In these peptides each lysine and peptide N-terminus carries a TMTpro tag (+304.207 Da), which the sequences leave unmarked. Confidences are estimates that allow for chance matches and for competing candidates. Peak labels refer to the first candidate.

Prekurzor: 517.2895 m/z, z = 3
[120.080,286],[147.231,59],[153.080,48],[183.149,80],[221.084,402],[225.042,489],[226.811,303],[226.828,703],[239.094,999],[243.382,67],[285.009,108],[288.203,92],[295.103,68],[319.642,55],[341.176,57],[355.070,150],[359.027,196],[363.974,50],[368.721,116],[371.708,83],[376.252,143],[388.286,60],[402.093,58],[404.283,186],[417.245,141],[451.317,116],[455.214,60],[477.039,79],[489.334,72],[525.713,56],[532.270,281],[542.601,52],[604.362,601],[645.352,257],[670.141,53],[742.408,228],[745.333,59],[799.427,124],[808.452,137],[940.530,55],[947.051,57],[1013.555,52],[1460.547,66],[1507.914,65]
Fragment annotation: 288.203 [y2 +LR] | 417.245 [y3 +E] | 532.270 [y4 +D] | 645.352 [y5 +I] | 742.408 [y6 +P] | 371.708 [y6²⁺] | 799.427 [y7 +G] | 376.252 [b1 +A] | 489.334 [b2 +L] | 604.362 [b3 +D] | 808.452 [b5 +FG] | 455.214 [int. PIDE] | 120.080 [imm(F)]
Putative IDs: {"ALDFGPIDELR": 0.99}
PTMs: only the fixed ones; Calculated monoisotopic mass: 1548.8472 Da; Error: -0.4 ppm; Bond coverage: 9 of 10

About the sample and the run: Proteins were digested with trypsin. Tandem mass spectra were obtained on Orbitrap Fusion Lumos.